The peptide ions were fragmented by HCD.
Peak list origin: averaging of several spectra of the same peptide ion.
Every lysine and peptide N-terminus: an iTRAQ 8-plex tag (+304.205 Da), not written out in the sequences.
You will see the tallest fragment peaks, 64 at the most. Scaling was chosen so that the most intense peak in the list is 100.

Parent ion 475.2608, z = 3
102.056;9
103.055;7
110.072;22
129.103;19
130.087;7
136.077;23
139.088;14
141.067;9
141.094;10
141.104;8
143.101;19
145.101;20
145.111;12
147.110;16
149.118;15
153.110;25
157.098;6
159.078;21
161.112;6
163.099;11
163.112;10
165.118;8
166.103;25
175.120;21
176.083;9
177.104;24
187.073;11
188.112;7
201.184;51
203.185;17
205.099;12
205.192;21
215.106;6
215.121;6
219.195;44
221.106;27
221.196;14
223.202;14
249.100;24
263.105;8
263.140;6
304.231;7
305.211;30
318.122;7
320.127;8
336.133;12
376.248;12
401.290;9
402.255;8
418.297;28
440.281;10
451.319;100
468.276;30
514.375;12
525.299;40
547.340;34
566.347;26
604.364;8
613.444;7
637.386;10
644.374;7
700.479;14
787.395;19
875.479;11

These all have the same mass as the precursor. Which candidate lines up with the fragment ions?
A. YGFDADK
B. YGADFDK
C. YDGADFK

A (YGFDADK). Tally of matched b and y ions: 6 for A, 4 for B and 2 for C.

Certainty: 0.99
Labelled peaks: y1+ = 451.319, b2+ = 525.299, tag ion = 305.211, b1+ = 468.276, y2+ = 566.347, Y immonium = 136.077, b4+ = 787.395, a1+ = 440.281, y3+ = 637.386, internal GFD = 320.127, a3+ = 644.374